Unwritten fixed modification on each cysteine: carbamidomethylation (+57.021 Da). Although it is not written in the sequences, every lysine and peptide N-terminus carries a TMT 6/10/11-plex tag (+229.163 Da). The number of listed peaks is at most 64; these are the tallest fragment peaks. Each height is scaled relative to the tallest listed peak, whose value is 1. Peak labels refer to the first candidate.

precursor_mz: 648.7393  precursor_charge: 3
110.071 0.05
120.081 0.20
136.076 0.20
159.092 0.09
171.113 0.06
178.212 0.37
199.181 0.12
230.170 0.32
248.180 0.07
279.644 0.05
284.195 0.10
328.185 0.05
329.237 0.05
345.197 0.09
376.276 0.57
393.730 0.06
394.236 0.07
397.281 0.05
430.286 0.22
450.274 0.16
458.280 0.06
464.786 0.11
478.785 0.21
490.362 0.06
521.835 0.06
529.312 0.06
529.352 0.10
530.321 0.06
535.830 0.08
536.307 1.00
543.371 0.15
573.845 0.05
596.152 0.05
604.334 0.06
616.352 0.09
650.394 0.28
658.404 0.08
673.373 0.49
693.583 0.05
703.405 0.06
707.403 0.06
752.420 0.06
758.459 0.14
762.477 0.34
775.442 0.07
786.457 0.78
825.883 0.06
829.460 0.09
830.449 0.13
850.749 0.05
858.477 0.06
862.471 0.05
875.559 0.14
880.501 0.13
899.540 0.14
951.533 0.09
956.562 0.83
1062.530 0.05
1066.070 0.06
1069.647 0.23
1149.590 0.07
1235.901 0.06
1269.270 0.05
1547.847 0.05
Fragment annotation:
m/z 171.113: internal GL
m/z 230.170: cleaved tag
m/z 284.195: internal GLI
m/z 345.197: b1
m/z 376.276: y1
m/z 397.281: internal LIGL
m/z 430.286: a2
m/z 458.280: b2
m/z 536.307: y2
m/z 616.352: b4
m/z 673.373: b5
m/z 758.459: a6
m/z 762.477: y4
m/z 786.457: b6
m/z 875.559: y5
m/z 899.540: b7
m/z 956.562: b8
m/z 1069.647: b9
Proposed sequence: DIASGLIGLLLICK (confidence 99%)
Monoisotopic mass: 1943.1895 Da | Cleavages seen: 11 of 13 | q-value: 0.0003 | Source protein: F5/8 type C domain-containing protein (F5, A0ABI7W9T0) | Protein positions: 513-526 | Taxon: Felis catus | Neutral mass: 1943.196 Da | Residues whose order the peaks leave open: A3-S4

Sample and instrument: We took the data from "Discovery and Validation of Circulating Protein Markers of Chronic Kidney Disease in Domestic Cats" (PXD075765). The sample comes from Felis catus. Automated serum protein digestion on a liquid handler; nano RP-LC (C18, 50 cm, 180 min) on Orbitrap Fusion Lumos, positive DDA with HCD; cohort 2 used Vanquish Neo and FAIMS Pro (CV -45/-60/-75 V). Digestion enzyme: trypsin. Spectra were acquired on Orbitrap Fusion Lumos.